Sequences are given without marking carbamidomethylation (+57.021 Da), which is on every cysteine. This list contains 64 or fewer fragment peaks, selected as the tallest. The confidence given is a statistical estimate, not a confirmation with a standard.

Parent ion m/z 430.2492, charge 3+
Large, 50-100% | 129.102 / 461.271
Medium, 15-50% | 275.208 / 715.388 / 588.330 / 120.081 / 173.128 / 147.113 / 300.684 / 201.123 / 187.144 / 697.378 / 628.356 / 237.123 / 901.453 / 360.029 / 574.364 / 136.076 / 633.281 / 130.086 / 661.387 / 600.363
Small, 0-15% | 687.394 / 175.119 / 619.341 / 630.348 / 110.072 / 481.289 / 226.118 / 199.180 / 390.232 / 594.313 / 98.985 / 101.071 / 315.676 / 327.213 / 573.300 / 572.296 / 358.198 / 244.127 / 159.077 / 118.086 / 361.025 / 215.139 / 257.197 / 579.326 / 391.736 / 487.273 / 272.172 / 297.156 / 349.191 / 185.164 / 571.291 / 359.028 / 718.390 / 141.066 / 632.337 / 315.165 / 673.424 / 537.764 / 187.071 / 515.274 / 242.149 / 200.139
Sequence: LGRPGFSIADKK, secure
Mods: none
Chemical formula: C58H97N17O16
Monoisotopic mass: 1287.7299 Da
Error: -3.2 ppm
Explained intensity: 51%
Backbone bonds with an ion: 9 of 11
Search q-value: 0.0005
From protein: Large ribosomal subunit protein uL5 (RPL11, P62913)
Protein's organism: Homo sapiens
Peptide ends: one end was not made by the enzyme
Peak labels: 147.113: y1, 275.208: y2, 390.232: y3, 461.271: y4, 661.387: y6, 588.330: y11++, 327.213: b3, 481.289: b5, 628.356: b6, 715.388: b7, 358.198: b7++, 129.102: y1-H2O, 130.086: y1-NH3, 257.197: y2-H2O, 579.326: y11-H2O++, 697.378: b7-H2O, 349.191: b7-H2O++, 600.363: a6, 687.394: a7, 315.165: int(ADK), 573.300: int(PGFSIA), 120.081: immonium F

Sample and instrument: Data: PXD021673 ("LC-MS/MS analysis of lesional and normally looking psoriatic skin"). The origin of the sample is Homo sapiens. Conditions of this sample: material: healthy skin; clinical group: healthy volunteer. The proteins were cleaved with trypsin. The spectra come from Q Exactive, and fragmentation was by HCD.